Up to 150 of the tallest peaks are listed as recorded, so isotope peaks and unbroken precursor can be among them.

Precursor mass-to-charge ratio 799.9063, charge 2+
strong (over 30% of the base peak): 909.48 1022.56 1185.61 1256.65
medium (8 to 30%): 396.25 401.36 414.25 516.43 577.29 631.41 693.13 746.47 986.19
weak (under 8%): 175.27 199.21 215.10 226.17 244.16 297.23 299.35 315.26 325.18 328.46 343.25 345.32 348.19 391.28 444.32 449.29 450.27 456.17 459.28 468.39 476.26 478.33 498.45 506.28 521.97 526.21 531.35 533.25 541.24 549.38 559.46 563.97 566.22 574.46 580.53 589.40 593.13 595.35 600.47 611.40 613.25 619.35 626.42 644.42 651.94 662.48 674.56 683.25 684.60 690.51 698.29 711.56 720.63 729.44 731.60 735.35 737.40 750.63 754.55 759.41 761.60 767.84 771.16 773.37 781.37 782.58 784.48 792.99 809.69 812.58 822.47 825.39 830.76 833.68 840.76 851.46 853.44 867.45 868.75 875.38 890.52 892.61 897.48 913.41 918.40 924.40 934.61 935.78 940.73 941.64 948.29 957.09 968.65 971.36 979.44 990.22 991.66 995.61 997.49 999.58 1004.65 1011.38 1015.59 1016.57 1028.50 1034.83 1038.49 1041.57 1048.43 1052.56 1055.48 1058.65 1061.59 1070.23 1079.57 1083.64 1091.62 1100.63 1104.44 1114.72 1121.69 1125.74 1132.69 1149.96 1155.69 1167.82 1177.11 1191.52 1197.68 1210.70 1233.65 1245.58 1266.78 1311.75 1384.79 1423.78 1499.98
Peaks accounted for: [(175.27, "y1"), (315.26, "a3"), (325.18, "b3-H2O"), (343.25, "b3"), (396.25, "b4-H2O"), (401.36, "y3"), (414.25, "b4"), (516.43, "y4"), (549.38, "a5"), (559.46, "b5-H2O"), (577.29, "b5"), (631.41, "y5"), (662.48, "a6"), (690.51, "b6"), (693.13, "y11²⁺"), (729.44, "y6-NH3"), (746.47, "y6"), (853.44, "b7"), (909.48, "y7"), (968.65, "b8"), (1022.56, "y8"), (1083.64, "b9"), (1185.61, "y9"), (1256.65, "y10"), (1384.79, "y11")]
First choice: VDKAYLYDDDLLR
Probability: 99%
Modified residues: none | Molecular formula: C72H111N17O24 | Calculated monoisotopic mass: 1597.7988 Da | Matched intensity: 60% | Backbone bonds with an ion: 10 of 12 | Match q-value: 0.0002

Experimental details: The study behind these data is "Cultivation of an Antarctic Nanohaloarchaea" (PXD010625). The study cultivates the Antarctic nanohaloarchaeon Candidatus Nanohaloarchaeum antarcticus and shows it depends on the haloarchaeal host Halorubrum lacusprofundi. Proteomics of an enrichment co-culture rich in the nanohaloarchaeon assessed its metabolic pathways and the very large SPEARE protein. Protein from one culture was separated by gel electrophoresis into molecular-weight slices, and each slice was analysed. The sample: run type: fraction series; organism: Candidatus Nanohaloarchaeum antarcticus with Halorubrum lacusprofundi (enrichment co-culture); material: cells (whole cell protein extract); extract: SDS-PAGE gel slice, in-gel trypsin digest; fraction: gel slice 95-175 kDa. Proteins were digested with trypsin. The spectra were recorded on Orbitrap Fusion Lumos. Expect fragment mass errors of up to 0.5 m/z.